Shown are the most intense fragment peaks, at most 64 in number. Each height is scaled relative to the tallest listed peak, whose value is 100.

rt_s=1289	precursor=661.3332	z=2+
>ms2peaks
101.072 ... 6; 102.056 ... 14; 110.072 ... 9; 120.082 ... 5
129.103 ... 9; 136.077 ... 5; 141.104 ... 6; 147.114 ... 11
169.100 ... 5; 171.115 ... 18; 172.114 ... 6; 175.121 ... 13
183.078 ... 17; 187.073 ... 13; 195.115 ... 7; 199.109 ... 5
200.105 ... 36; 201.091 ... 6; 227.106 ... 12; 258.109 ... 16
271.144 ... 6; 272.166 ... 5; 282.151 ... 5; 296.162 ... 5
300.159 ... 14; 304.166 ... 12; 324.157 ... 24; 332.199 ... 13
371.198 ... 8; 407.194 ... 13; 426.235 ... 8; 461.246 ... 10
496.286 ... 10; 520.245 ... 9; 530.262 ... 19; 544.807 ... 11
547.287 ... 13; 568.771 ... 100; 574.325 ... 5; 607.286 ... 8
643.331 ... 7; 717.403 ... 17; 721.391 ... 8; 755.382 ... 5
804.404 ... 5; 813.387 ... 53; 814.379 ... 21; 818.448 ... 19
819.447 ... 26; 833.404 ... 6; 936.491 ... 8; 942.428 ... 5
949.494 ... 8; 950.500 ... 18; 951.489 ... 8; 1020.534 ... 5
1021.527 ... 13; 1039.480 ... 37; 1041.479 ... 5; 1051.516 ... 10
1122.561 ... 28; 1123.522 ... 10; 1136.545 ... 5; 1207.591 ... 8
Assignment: AQADSQFLENAK, 0.99
Elemental formula: C56H88N16O21; Calculated mass: 1320.6310 Da; Error: +15.8 ppm; Cleavages seen: 8 of 11; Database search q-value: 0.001; Protein match: Band 4.1-like protein 2 (EPB41L2, O43491); Measured neutral mass: 1320.652 Da; Order taken from the database: A1-Q2, S5-Q6, N10-A11
Matched peaks: 101.072 is Q immonium, 102.056 is E immonium, 120.082 is F immonium, 129.103 is y_1-H2O, 147.114 is y_1, 183.078 is b_2-NH3, 200.105 is b_2, 271.144 is b_3, 332.199 is y_3, 461.246 is y_4, 574.325 is y_5, 721.391 is y_6, 936.491 is y_8, 1051.516 is y_9, 1122.561 is y_10

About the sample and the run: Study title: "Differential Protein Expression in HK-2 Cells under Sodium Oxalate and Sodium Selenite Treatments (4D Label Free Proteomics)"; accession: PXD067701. Sample: Homo sapiens. Sample conditions: strain: HK-2; material: cells. The proteins had been digested by trypsin. For these measurements the instrument was Q Exactive and fragmentation was done by HCD.